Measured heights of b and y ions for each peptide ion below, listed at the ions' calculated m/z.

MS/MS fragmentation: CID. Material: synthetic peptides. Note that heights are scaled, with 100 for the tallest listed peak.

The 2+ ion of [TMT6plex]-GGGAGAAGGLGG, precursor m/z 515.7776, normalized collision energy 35
785.410 (100) (b9)
671.367 (32) (b7)
600.330 (27) (b6)
360.188 (18) (y5)
431.225 (18) (y6)
728.389 (14) (b8)
472.272 (9) (b4)
246.145 (5) (y3)
303.166 (5) (y4)
559.283 (5) (y8)

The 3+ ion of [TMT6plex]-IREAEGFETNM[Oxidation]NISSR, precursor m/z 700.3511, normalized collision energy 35
581.309 (100) (b8 2+)
414.742 (40) (b5 2+)
688.854 (40) (b10 2+)
516.787 (20) (b7 2+)
631.833 (20) (b9 2+)
819.393 (20) (b12 2+)
938.436 (20) (y8)

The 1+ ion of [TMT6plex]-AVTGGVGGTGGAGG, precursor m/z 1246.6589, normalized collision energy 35
714.435 (100) (b6)
615.366 (90) (b5)
771.456 (49) (b7)
929.525 (49) (b9)
501.323 (45) (b3)
400.276 (42) (b2)
558.345 (39) (b4)
828.478 (39) (b8)
1043.568 (32) (b11)
1114.605 (25) (b12)
986.547 (23) (b10)
847.390 (14) (y12)
1171.627 (10) (b13)
746.343 (9) (y11)
533.231 (4) (y8)
689.321 (4) (y10)
946.459 (4) (y13)
419.188 (3) (y6)
476.210 (3) (y7)

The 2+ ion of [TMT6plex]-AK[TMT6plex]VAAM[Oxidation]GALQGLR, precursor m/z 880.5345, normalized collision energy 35
757.534 (100) (b3)
793.479 (100) (b12 2+)
730.434 (50) (y12 2+)
828.571 (50) (b4)
1585.950 (50) (b12)

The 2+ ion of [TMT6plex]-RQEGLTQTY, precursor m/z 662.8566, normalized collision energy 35
521.796 (100) (b7 2+)
572.320 (61) (b8 2+)
643.372 (24) (b3)
512.235 (17) (y4)
813.478 (17) (b5)
1042.584 (17) (b7)
457.766 (13) (b6 2+)
914.526 (10) (b6)
283.129 (9) (y2)
386.271 (8) (b1)
514.330 (8) (b2)
407.243 (5) (b5 2+)
700.394 (5) (b4)
350.701 (4) (b4 2+)
411.187 (2) (y3)
625.319 (2) (y5)
1143.632 (2) (b8)
682.341 (1) (y6)
939.442 (1) (y8)

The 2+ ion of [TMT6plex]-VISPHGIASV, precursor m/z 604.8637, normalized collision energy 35
502.808 (100) (b8 2+)
410.748 (75) (b6 2+)
467.290 (51) (b7 2+)
546.324 (29) (b9 2+)
382.237 (16) (b5 2+)
763.466 (16) (b5)
583.320 (8) (y6)
529.355 (6) (b3)
329.239 (4) (b1)
680.373 (3) (y7)
820.488 (3) (b6)
442.323 (2) (b2)
446.261 (2) (y5)
880.489 (2) (y9)
767.405 (1) (y8)
933.572 (1) (b7)

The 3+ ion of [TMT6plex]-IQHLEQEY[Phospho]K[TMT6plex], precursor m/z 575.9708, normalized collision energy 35
608.372 (100) (b3)
425.753 (76) (b5 2+)
619.305 (65) (y2)
489.782 (59) (b6 2+)
304.690 (52) (b3 2+)
850.498 (51) (b5)
376.276 (47) (y1)
554.303 (46) (b7 2+)
721.456 (41) (b4)
471.313 (40) (b2)
361.232 (27) (b4 2+)
438.707 (22) (y4 2+)
559.770 (19) (y6 2+)
675.818 (17) (b8 2+)
374.678 (13) (y3 2+)
748.348 (13) (y3)
343.254 (8) (b1)
628.300 (8) (y7 2+)
503.228 (7) (y5 2+)
978.557 (4) (b6)
1005.449 (3) (y5)
1118.533 (2) (y6)
310.156 (1) (y2 2+)
692.329 (1) (y8 2+)

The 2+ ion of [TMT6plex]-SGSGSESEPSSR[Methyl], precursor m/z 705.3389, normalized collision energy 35
950.426 (100) (b8)
460.251 (85) (y4)
676.326 (43) (y6)
734.352 (23) (b6)
461.256 (19) (b3)
821.384 (13) (b7)
949.422 (13) (y9)
1093.476 (11) (y11)
1221.543 (9) (b11)
317.202 (7) (b1)
605.309 (7) (b5)
374.224 (5) (b2)
518.277 (5) (b4)
589.294 (5) (y5)
892.401 (5) (y8)
1036.454 (5) (y10)
1134.511 (5) (b10)
518.731 (4) (y10 2+)
805.369 (4) (y7)
276.167 (3) (y2)
403.188 (2) (y7 2+)
446.704 (1) (y8 2+)
1047.479 (1) (b9)

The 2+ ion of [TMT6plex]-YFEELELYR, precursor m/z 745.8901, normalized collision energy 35
1040.514 (100) (b6)
798.387 (63) (b4)
451.266 (54) (y3)
1098.547 (50) (y8)
693.393 (48) (y5)
1153.598 (47) (b7)
669.345 (42) (b3)
822.436 (35) (y6)
911.471 (24) (b5)
393.234 (23) (b1)
1316.661 (23) (b8)
951.478 (17) (y7)
540.302 (14) (b2)
476.243 (7) (y7 2+)
338.182 (5) (y2)
580.309 (5) (y4)

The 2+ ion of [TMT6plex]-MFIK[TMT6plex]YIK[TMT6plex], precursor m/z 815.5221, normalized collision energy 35
635.420 (100) (y6 2+)
1009.681 (96) (y4)
652.423 (95) (y3)
1254.768 (93) (b6)
376.276 (88) (y1)
489.814 (88) (b4 2+)
978.621 (83) (b4)
1141.684 (78) (b5)
1269.833 (78) (y6)
508.279 (74) (b2)
627.888 (74) (b6 2+)
571.346 (61) (b5 2+)
1122.765 (52) (y5)
489.360 (51) (y2)
621.363 (48) (b3)
361.211 (42) (b1)
505.344 (20) (y4 2+)
561.886 (18) (y5 2+)

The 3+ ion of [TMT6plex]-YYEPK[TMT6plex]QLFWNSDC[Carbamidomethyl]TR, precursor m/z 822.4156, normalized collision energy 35
890.954 (100) (y12 2+)
1015.525 (96) (b12 2+)
685.339 (48) (b3)
764.434 (44) (b8 2+)
436.197 (37) (y3)
690.900 (36) (b7 2+)
634.358 (32) (b6 2+)
1037.007 (29) (y14 2+)
938.378 (16) (y7)
1085.447 (15) (y8)
570.329 (14) (b5 2+)
857.474 (13) (b9 2+)
556.297 (12) (b2)
1146.064 (12) (b14 2+)
393.234 (11) (b1)
955.475 (11) (y13 2+)
752.299 (10) (y6)
914.495 (9) (b10 2+)
1198.531 (8) (y9)
1095.540 (7) (b13 2+)
376.653 (6) (y6 2+)
1326.590 (6) (y10)
638.256 (5) (y5)
958.011 (5) (b11 2+)
1139.650 (4) (b5)
551.224 (3) (y4)
782.392 (3) (b4)
1267.709 (2) (b6)
1527.861 (2) (b8)
276.167 (1) (y2)
663.798 (1) (y10 2+)
1380.793 (1) (b7)

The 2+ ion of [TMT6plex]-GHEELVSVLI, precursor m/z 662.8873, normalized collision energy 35
597.340 (100) (b9 2+)
540.798 (33) (b8 2+)
447.748 (28) (b6 2+)
491.264 (20) (b7 2+)
894.488 (15) (b6)
398.214 (10) (b5 2+)
1080.589 (10) (b8)
245.186 (3) (y2)
795.420 (3) (b5)
981.520 (3) (b7)
431.286 (2) (y4)

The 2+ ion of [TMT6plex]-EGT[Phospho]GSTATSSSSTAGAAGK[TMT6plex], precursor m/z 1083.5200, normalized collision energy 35
1065.574 (100) (y10)
1569.792 (32) (y16)
632.393 (12) (y5)
978.542 (9) (y9)
1152.606 (9) (y11)
1324.691 (9) (y13)
703.430 (8) (y6)
1253.653 (8) (y12)
359.213 (7) (b1)
504.334 (7) (y3)
1425.738 (7) (y14)
433.297 (5) (y2)
575.371 (5) (y4)
804.478 (5) (y7)
891.510 (5) (y8)
597.248 (4) (b3)
741.302 (3) (b5)
1534.647 (3) (b14)
1662.706 (3) (b16)
1733.743 (3) (b17)
376.276 (2) (y1)
627.330 (2) (y12 2+)
654.270 (2) (b4)
756.889 (2) (y15 2+)
1014.434 (2) (b8)
1512.770 (2) (y15)
1807.827 (2) (y18)
416.234 (1) (b2)
1591.669 (1) (b15)
1790.764 (1) (b18)

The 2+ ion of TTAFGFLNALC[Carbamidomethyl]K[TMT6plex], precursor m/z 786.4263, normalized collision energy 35
834.471 (100) (y5)
536.306 (99) (y2)
649.390 (89) (y3)
376.276 (73) (y1)
720.428 (71) (y4)
947.555 (52) (y6)
685.379 (35) (y10 2+)
1151.644 (28) (y8)
1196.577 (25) (b11)
923.462 (19) (b9)
738.382 (17) (b7)
1036.546 (16) (b10)
1094.623 (16) (y7)
625.298 (9) (b6)
735.902 (8) (y11 2+)
852.425 (8) (b8)
576.326 (5) (y8 2+)
474.281 (4) (y6 2+)
478.230 (4) (b5)
1298.713 (4) (y9)
421.208 (3) (b4)
547.815 (3) (y7 2+)
274.140 (2) (b3)
1369.750 (2) (y10)